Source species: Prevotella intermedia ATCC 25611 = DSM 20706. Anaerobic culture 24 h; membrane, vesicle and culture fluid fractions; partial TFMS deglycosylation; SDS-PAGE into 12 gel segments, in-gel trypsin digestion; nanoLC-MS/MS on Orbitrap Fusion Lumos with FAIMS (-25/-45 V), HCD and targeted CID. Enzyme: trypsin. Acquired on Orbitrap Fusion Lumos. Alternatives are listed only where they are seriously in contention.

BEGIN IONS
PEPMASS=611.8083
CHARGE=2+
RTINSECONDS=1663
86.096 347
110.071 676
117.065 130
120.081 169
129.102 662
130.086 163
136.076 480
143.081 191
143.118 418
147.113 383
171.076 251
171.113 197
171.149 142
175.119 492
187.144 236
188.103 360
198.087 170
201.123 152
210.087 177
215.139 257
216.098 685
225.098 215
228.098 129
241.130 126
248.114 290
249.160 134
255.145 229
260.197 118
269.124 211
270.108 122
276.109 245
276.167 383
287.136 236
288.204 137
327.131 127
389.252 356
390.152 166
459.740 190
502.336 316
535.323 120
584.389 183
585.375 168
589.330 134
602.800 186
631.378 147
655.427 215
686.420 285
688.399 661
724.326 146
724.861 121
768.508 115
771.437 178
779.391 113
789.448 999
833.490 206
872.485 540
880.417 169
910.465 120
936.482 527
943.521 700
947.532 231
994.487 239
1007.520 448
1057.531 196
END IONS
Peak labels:
175.119 y1 +R
288.204 y2 +L
389.252 y3 +T
502.336 y4 +I
631.378 y5 +E
688.399 y6 +G
789.448 y7 +T
936.482 y8 +M(ox)
1007.520 y9 +A
216.098 b2 +NT
287.136 b3 +A
771.437 y7-H2O
872.485 y8-CH4SO
459.740 y8-H2O 2+
943.521 y9-CH4SO
198.087 b2-H2O
269.124 b3-H2O
270.108 b3-NH3
188.103 a2
602.800 p-H2O 2+
86.096 imm. L/I
Possible identities:
1) NTAM(ox)TGEITLR (high)
Modifications: oxidation on M4; Theoretical neutral mass: 1221.6023 Da; Precursor error: -0.2 ppm; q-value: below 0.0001; Protein: Lon protease (lon, A0A2M8TTH5); Protein positions: 728-738